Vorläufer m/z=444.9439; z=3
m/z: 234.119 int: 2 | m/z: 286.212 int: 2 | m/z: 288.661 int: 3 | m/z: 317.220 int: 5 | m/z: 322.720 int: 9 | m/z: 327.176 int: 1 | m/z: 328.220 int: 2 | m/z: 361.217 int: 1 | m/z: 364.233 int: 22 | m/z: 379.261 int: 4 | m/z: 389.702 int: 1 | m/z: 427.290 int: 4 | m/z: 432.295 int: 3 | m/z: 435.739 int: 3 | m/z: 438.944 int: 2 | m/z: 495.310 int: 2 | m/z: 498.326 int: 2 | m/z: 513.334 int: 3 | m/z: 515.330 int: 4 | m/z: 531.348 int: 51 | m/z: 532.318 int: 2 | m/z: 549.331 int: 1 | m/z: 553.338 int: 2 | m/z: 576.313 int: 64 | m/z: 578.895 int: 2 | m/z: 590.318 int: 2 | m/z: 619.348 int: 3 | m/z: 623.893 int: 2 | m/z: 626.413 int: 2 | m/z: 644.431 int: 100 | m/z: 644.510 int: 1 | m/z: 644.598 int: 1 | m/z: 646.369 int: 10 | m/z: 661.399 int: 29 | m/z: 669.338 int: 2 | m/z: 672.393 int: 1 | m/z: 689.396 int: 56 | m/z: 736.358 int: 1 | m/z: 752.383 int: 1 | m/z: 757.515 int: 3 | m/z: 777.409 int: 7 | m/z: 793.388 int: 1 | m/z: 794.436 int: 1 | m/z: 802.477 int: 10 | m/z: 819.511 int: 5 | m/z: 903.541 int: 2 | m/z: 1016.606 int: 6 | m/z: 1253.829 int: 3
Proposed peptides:
* LHIPDIIK[+86.0368]VAK | very likely, 90%
PTMs: hydroxyisobutyrylation on K8; Calculated mass: 1331.8177 Da; Precursor error: -5.8 ppm; Backbone bonds with an ion: 5 of 10; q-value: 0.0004; Neutral mass: 1331.810 Da; Termini: one end was not made by the enzyme
Ion assignments:
mz,ion
644.431,y_5
576.313,b_5
689.396,b_6
531.348,y_4
661.399,a_6
364.233,b_3
802.477,b_7
322.720,y_5^2
1016.606,b_8
317.220,y_3
427.290,internal IK[+86.0368]V
379.261,y_6^2
288.661,b_5^2
513.334,y_4-H2O
757.515,y_6
438.944,precursor-H2O^3
328.220,internal IK[+86.0368]
498.326,internal IK[+86.0368]VA

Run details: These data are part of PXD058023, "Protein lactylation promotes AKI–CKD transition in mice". The sample analysed here came from Mus musculus. Kidney tissue ground in liquid nitrogen and lysed in 8 M urea with deacetylase inhibitors (NAM, TSA). Proteins reduced with DTT, alkylated with iodoacetamide and digested with trypsin. Lactyl-lysine peptides enriched, analysed by LC-MS/MS on a timsTOF Pro. Experimental condition: material: kidney. The peptides result from digestion with trypsin. Instrument = timsTOF Pro. Fragment peaks have been charge-reduced to 1+ wherever their charge could be determined.